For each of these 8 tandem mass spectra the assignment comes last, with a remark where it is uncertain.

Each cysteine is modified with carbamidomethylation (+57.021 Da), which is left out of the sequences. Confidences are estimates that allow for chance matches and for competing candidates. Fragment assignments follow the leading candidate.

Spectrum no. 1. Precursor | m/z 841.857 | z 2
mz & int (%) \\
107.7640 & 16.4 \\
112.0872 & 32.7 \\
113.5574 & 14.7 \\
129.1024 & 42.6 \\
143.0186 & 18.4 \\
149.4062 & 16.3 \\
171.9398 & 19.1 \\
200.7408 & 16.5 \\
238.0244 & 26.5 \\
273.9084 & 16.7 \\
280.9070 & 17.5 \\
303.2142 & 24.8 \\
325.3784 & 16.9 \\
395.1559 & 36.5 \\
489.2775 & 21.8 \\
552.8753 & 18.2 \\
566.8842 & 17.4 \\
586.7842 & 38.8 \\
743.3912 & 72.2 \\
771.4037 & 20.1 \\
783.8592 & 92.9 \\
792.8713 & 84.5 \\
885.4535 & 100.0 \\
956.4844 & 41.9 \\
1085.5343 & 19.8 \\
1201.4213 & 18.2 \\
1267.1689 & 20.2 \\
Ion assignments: none made
Possible identities: no reliable match
Neutral mass: 1681.699 Da

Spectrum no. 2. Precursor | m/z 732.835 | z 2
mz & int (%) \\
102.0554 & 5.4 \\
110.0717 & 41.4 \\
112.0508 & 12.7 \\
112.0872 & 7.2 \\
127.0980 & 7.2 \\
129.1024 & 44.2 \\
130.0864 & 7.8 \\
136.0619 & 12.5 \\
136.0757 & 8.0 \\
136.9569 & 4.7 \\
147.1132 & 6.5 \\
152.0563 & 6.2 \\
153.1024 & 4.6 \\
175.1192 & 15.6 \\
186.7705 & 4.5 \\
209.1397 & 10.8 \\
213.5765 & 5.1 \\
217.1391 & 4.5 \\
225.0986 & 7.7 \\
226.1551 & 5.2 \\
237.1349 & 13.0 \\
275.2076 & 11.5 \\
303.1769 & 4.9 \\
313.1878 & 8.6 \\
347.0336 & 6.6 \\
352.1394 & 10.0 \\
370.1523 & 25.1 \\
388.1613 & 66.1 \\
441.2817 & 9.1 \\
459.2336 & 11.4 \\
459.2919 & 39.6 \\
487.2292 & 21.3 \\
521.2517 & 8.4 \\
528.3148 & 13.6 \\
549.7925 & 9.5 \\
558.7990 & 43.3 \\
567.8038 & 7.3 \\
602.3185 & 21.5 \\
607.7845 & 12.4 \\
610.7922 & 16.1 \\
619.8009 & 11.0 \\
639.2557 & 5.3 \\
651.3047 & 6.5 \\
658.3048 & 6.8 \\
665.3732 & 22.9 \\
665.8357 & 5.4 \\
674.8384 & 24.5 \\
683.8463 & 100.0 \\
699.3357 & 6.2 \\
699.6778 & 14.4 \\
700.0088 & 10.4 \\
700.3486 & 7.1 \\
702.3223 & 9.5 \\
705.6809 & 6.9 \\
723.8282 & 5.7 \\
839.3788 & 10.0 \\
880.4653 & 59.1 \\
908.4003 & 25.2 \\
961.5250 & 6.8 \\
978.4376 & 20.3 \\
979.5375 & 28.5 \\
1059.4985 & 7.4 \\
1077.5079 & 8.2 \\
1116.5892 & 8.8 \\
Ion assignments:
  683.85 p-H3PO4²⁺
  388.16 b3
  880.47 y8-H3PO4
  129.10 y1-H2O
  558.80 y10-H3PO4²⁺
  110.07 imm(H)
  459.29 y4
  979.54 y9-H3PO4
  908.40 b8-H3PO4
  370.15 b3-H2O
  665.37 y6-H3PO4
  602.32 y11-H3PO4²⁺
  487.23 b4
  978.44 y8
  610.79 b11-H3PO4²⁺
  528.31 y5-H3PO4
  237.13 internal-HV
  607.78 y10²⁺
  275.21 y2
  459.23 a4
  209.14 internal-HV-CO
  839.38 b7
  702.32 b6
  441.28 y4-H2O
  1116.59 y10-H3PO4
  313.19 internal-PSK
  1077.51 y9
  136.08 imm(Y)
  130.09 y1-NH3
  225.10 internal-SH
  1059.50 y9-H2O
  651.30 y11²⁺
  147.11 y1
  723.83 p-H2O²⁺
Possible identities:
1) YSHVSQHS(+79.97)PSKK (0.95)
Chemical formula: C60H94N19O22P; Intensity explained: 75%; Protein match: Protein RRP5 homolog (PDCD11, Q14690); Neutral mass: 1463.655 Da

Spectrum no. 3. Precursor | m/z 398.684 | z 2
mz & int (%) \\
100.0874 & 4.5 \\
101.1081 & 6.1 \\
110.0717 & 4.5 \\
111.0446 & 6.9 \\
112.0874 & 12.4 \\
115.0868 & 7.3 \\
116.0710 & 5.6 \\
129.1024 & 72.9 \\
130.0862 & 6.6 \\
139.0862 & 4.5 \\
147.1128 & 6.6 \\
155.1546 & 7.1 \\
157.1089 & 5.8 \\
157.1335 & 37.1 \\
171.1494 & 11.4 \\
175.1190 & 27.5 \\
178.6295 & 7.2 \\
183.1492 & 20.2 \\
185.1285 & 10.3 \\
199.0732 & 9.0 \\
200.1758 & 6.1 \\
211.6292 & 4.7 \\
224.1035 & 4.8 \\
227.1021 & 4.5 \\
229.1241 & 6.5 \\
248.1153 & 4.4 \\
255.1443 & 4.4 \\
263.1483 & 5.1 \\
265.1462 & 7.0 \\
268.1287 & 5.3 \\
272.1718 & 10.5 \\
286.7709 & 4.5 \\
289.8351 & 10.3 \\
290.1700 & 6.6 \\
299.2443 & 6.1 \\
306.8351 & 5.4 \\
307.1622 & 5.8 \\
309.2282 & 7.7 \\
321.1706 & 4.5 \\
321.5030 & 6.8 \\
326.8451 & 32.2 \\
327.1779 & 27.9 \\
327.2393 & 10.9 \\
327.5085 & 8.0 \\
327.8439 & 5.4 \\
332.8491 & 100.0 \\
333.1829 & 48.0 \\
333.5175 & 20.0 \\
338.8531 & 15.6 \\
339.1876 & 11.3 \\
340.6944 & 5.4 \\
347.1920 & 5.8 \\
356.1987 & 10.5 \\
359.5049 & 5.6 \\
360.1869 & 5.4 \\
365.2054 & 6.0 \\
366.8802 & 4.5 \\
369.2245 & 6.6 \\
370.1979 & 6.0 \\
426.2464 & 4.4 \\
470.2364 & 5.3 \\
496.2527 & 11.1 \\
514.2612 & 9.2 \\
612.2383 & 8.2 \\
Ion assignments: none made
Possible identities: not identified
Neutral mass: 795.353 Da

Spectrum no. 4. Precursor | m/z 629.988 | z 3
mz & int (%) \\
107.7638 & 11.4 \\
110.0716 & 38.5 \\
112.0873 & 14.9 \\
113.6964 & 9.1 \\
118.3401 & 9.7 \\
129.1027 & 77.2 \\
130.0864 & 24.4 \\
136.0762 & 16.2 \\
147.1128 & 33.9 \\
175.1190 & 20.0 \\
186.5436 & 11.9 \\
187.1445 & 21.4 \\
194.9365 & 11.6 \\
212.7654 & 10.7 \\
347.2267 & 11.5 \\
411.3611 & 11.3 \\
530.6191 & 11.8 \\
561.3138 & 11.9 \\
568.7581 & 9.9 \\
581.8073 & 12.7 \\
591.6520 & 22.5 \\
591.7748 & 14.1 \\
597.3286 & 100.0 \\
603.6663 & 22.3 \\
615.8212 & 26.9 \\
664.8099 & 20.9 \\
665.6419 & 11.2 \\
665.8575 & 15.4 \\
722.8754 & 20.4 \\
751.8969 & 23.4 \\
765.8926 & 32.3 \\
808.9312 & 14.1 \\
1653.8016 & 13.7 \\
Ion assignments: none made
Possible identities: none found
Neutral mass: 1886.942 Da

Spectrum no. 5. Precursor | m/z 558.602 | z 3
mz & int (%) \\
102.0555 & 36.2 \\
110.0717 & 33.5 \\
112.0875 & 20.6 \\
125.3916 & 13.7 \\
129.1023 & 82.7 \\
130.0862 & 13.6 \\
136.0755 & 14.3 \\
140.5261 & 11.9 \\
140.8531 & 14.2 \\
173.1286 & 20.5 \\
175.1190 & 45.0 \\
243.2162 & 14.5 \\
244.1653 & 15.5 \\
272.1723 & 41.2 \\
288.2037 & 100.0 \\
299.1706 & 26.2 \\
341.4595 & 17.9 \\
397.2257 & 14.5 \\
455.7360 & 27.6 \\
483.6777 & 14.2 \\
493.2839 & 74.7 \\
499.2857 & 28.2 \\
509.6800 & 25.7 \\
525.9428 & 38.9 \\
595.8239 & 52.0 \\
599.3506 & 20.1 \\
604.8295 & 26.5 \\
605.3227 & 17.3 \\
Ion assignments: none made
Possible identities: unknown
Neutral mass: 1672.784 Da

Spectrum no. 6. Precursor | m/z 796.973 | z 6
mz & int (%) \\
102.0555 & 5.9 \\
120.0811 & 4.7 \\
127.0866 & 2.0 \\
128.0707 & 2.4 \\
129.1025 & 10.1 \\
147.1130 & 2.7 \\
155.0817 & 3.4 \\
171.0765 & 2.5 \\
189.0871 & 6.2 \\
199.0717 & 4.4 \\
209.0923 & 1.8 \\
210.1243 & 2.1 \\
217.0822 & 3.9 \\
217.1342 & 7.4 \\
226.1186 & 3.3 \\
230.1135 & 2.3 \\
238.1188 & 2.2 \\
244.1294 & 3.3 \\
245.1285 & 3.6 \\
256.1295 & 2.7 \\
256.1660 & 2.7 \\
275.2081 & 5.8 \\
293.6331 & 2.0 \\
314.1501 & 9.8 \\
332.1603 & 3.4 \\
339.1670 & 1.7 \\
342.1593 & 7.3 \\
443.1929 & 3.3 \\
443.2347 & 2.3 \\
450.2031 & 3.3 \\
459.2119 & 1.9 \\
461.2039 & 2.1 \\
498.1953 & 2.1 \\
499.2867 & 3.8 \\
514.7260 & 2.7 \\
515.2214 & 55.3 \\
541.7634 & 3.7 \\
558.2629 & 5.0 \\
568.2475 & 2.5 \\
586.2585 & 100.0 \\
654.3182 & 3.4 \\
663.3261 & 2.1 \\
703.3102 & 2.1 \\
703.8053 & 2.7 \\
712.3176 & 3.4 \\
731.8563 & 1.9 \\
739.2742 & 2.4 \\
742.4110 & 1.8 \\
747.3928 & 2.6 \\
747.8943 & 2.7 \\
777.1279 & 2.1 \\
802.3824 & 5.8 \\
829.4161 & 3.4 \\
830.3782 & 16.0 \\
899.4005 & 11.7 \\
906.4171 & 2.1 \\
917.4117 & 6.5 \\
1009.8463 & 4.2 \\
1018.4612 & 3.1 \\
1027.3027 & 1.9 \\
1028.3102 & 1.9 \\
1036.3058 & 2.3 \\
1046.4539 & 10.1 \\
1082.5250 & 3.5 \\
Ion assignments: none made
Possible identities: no peptide assigned
Neutral mass: 4775.794 Da

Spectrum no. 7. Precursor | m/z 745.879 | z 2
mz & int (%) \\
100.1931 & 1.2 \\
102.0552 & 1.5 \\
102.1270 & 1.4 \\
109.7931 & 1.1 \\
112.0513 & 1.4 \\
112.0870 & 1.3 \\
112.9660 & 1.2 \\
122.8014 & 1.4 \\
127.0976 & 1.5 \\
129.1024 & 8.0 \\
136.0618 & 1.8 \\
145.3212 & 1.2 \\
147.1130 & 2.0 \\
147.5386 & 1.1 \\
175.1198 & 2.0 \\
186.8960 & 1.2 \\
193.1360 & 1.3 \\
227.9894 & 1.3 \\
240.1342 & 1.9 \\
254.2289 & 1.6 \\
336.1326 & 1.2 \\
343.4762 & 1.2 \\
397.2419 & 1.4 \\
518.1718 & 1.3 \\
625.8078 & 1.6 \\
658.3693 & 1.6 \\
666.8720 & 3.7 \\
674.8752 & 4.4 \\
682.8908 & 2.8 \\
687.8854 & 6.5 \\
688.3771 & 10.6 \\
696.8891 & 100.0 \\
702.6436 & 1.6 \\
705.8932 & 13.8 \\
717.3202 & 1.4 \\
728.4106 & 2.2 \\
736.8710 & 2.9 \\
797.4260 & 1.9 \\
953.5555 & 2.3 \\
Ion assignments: none made
Possible identities: unassigned
Neutral mass: 1489.743 Da

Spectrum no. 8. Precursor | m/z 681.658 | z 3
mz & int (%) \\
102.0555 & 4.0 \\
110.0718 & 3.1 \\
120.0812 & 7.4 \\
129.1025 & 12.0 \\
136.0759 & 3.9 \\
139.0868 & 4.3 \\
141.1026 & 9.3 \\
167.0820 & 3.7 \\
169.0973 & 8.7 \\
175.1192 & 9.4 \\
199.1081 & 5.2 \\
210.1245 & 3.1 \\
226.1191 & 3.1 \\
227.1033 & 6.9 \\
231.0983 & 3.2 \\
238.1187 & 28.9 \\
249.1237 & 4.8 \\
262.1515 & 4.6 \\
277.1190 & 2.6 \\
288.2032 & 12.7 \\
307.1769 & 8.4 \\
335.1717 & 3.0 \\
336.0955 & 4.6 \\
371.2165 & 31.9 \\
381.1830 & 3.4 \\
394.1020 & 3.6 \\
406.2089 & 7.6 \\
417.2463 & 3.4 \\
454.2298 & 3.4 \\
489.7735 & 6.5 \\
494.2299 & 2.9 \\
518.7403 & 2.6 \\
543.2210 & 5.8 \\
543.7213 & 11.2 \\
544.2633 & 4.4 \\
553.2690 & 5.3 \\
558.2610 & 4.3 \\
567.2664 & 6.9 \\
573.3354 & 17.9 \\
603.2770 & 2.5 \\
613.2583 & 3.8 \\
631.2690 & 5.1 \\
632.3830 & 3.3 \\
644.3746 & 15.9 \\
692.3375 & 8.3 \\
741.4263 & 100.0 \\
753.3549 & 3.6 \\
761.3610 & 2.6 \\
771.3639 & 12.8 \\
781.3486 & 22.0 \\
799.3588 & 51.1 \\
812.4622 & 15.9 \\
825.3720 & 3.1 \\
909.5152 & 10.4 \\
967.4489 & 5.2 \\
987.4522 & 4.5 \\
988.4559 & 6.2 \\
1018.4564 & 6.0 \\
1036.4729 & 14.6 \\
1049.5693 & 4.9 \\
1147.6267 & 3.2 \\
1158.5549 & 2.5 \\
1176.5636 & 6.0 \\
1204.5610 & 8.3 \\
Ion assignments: none made
Possible identities: no peptide assigned
Neutral mass: 2041.952 Da

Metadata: organism=Homo sapiens. Analysis was carried out on Q Exactive HF.